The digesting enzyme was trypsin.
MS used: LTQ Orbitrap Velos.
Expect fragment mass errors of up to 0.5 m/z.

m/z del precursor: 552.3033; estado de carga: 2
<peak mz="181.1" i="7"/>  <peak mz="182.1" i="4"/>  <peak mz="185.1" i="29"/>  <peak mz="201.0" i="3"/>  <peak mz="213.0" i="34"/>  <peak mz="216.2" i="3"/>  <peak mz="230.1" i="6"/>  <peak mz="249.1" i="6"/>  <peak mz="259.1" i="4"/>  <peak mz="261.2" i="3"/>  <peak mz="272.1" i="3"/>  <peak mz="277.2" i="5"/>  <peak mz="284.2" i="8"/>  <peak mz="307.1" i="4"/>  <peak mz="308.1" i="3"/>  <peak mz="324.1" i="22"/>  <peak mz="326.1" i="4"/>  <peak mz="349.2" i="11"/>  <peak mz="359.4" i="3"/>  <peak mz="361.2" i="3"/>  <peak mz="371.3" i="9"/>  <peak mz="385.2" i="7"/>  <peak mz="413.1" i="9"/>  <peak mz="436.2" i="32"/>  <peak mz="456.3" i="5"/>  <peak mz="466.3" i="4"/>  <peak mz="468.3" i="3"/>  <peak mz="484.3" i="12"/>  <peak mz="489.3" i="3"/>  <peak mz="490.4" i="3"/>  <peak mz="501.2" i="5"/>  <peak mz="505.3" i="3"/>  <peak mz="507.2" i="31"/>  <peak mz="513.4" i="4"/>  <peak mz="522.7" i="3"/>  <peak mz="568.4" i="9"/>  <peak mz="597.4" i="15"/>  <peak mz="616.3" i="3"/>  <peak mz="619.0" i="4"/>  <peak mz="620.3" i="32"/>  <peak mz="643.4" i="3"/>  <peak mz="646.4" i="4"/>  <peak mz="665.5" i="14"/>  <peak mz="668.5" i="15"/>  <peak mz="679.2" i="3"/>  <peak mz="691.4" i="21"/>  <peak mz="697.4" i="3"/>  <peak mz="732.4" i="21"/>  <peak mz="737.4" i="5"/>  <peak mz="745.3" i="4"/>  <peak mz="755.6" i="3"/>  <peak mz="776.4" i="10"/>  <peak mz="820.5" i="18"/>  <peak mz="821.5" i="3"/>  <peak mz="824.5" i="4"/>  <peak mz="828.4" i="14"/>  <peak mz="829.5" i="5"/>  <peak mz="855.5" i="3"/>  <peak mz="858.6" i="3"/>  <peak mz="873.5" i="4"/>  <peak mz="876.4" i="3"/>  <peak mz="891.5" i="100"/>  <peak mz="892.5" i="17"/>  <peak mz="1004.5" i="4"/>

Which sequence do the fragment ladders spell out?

The precursor is at m/z 552.3033, its charge is 2+, and its neutral mass is 1102.592 Da.

y series | from C-terminus | start H2O + H+ (19.018):
y 349.2: +330.2 = a stretch of undetermined residues
y 436.2: +87.0 = S
y 507.2: +71.0 = A
y 620.3: +113.1 = L/I
y 691.4: +71.1 = A
y 820.5: +129.1 = E
y 891.5: +71.0 = A
y 1004.5: +113.0 = L/I
Last y ion to MH+: 99.1 = V

b ions, from the N-terminus, starting at a proton (1.007):
b2 213.0: +212.0 = a gap that may be D + P, or L/I + V (this step gives no order)
b3 284.2: +71.2 = A
b4 413.1: +128.9 = E
b5 484.3: +71.2 = A
b6 597.4: +113.1 = L/I
b7 668.5: +71.1 = A

That gives VLAEALAS(330.2 Da); these steps do not settle the rest. Each L may be isoleucine.

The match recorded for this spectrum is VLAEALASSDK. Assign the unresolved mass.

- SDK: calculated 330.154, observed 330.2
Its calculated mass is 1102.587 Da, and the precursor gives 1102.592.

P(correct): 99%
Interpreted peaks: 185.1 [a2]; 213.0 [b2]; 284.2 [b3]; 349.2 [y3]; 385.2 [a4]; 413.1 [b4]; 436.2 [y4]; 456.3 [a5]; 466.3 [b5-H2O]; 484.3 [b5]; 489.3 [y5-H2O]; 507.2 [y5]; 597.4 [b6]; 620.3 [y6]; 668.5 [b7]; 691.4 [y7]; 737.4 [b8-H2O]; 820.5 [y8]; 821.5 [y8 M+1]; 824.5 [b9-H2O]; 873.5 [y9-H2O]; 891.5 [y9]; 892.5 [y9 M+1]; 1004.5 [y10]